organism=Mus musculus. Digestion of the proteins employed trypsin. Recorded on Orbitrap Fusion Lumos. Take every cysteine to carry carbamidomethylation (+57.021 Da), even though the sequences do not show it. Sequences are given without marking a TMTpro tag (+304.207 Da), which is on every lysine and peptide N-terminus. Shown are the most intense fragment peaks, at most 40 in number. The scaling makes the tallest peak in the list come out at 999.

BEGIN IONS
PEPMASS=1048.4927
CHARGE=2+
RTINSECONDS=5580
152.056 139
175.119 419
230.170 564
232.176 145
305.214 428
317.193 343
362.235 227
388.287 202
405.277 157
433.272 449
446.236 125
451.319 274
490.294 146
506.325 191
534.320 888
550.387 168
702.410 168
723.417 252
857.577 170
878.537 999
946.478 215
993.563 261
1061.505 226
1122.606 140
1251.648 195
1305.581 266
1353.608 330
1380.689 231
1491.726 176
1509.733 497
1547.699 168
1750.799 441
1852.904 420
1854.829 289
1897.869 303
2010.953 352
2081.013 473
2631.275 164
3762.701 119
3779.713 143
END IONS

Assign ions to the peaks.
y1+ (175.119), y3+ (317.193), y4+ (446.236), y5+ (878.537), y6+ (993.563), y7+ (1122.606), y8+ (1251.648), y9+ (1380.689), y10+ (1509.733), y10-H2O+ (1491.726), cleaved tag (305.214)

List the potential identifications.
S(ph)DEEEEDKEAAR [probable]